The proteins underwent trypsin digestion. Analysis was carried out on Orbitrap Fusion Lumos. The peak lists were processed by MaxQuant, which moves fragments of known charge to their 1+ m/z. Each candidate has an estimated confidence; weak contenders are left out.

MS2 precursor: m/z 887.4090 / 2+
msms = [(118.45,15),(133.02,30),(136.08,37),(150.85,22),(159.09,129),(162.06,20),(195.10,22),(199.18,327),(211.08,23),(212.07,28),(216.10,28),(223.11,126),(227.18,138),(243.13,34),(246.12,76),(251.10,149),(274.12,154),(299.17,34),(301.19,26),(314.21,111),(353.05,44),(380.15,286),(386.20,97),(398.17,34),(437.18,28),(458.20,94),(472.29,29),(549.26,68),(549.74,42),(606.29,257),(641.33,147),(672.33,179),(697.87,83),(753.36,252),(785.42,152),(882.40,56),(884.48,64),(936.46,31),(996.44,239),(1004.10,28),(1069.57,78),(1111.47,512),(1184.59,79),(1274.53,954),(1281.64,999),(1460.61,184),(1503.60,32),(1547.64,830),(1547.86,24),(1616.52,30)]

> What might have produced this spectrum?
1) LISWYDNEFGYSNR(+10.01) 0.99

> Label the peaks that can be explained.
136.08 [imm. Y], 159.09 [imm. W], 199.18 [a2+], 223.11 [int YS-CO], 227.18 [b2+], 246.12 [int SW-CO], 251.10 [int YS], 274.12 [int SW], 299.17 [y2+], 314.21 [b3+], 386.20 [y3+], 437.18 [int SWY], 549.26 [y4+], 606.29 [y5+], 753.36 [y6+], 882.40 [y7+], 996.44 [y8+], 1111.47 [y9+], 1274.53 [y10+], 1460.61 [y11+], 1547.64 [y12+]

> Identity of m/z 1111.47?
m/z 1111.47 corresponds to y9+, i.e. the last 9 residues (DNEFGYSNR), charge 1+.

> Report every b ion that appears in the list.
b2 and b3.